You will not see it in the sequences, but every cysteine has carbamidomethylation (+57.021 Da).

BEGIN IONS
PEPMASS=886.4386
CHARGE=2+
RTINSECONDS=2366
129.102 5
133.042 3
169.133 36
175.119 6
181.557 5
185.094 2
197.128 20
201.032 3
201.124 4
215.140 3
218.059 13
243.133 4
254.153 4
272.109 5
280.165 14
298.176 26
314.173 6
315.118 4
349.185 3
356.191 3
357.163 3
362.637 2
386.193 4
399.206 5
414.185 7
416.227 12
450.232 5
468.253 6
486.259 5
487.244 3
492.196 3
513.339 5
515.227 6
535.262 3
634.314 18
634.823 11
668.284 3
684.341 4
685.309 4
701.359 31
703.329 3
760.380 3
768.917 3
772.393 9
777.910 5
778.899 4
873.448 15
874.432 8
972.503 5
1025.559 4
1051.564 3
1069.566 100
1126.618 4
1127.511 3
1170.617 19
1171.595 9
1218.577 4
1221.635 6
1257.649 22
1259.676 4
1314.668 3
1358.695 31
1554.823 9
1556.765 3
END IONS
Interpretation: GCPVTSTPVTAPSTPSGR
Confidence: very strong
Modifications: only the fixed ones
Elemental formula: C73H122N22O27S
Calculated mass: 1770.8570 Da
Error: +3.2 ppm
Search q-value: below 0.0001
Source protein: Mucin-5AC (MUC5AC, P98088)
Taxon: Homo sapiens
Measured neutral mass: 1770.863 Da
Order not shown by the fragments: G1-C2, P12-T14, P15-G17
Annotated peaks: 133.042 = immonium C(cam) | 169.133 = internal PV-CO | 175.119 = y1 | 185.094 = internal PS | 197.128 = internal PV | 201.124 = internal VT | 218.059 = b2 | 280.165 = internal PVT-H2O | 298.176 = internal PVT | 315.118 = b3 | 357.163 = internal CPV | 399.206 = y4-NH3 | 414.185 = b4 | 416.227 = y4 | 486.259 = internal PVTST | 515.227 = b5 | 684.341 = y7-NH3 | 685.309 = b7-H2O | 701.359 = y7 | 768.917 = y16-H2O++ | 772.393 = y8 | 777.910 = y16++ | 873.448 = y9 | 972.503 = y10 | 1051.564 = y11-H2O | 1069.566 = y11 | 1170.617 = y12 | 1257.649 = y13 | 1358.695 = y14 | 1554.823 = y16

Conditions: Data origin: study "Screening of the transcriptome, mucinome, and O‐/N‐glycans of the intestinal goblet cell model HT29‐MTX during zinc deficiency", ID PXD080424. Sample origin: Homo sapiens. Peptides were generated by digestion with trypsin. Note that the data were acquired on Orbitrap Eclipse with HCD fragmentation.